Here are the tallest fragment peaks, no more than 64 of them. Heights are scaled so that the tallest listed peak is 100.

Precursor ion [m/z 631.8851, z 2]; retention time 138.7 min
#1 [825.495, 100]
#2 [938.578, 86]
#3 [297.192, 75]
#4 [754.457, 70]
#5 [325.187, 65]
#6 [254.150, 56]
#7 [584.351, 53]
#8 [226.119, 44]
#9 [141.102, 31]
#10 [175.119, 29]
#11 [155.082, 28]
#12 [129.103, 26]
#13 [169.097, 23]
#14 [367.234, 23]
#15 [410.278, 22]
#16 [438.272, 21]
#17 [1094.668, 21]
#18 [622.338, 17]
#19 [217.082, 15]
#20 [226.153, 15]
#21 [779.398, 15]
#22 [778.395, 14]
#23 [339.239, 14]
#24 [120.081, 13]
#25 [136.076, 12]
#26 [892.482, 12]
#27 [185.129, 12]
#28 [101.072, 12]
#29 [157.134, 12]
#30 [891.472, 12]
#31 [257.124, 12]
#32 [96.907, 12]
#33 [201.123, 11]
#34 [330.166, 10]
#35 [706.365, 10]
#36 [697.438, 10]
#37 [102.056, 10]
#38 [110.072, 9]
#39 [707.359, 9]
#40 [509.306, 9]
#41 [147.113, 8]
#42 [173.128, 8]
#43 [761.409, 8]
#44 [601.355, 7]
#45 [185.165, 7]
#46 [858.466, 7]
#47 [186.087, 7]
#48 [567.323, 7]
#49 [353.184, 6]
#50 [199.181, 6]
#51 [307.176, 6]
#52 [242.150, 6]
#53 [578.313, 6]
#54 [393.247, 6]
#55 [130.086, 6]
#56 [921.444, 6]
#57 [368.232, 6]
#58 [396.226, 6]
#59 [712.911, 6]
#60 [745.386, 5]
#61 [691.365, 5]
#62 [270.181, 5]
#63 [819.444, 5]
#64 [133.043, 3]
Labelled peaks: y1 (175.119), y5 (584.351), y6 (697.438), y7 (754.457), y8 (825.495), y9 (938.578), y11 (1094.668), b2 (169.097), b3 (226.119), b4 (325.187), b5 (438.272), b6 (509.306), y5-NH3 (567.323), b4-H2O (307.176), a2 (141.102), a4 (297.192), a5 (410.278), internal PG (155.082), internal IA-CO (157.134), internal IA (185.129), internal IAG (242.150), internal PGV (254.150), internal GVI (270.181), internal PGVI (367.234), Imm-Q (101.072)
Peptide matches:
- APGVIAGLPLAQR, confident
Chemical formula: C57H99N17O15
Calculated monoisotopic mass: 1261.7507 Da
Error: +3.9 ppm
Matched intensity: 69%
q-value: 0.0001
Neutral mass: 1261.756 Da
Order not shown by the fragments: A1-P2, P9-Q12

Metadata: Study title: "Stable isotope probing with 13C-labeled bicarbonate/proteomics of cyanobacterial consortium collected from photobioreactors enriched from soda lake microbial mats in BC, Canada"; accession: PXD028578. Sample details: organism: cyanobacterial consortium (Candidatus Phormidium alkaliphilum with heterotrophic bacteria); material: cell pellet; treatment: 13C-bicarbonate (2% 13C); setting: stirred photobioreactor, 16:8 h light:dark. The digest was prepared with trypsin. Recorded with HCD fragmentation (instrument: Q Exactive).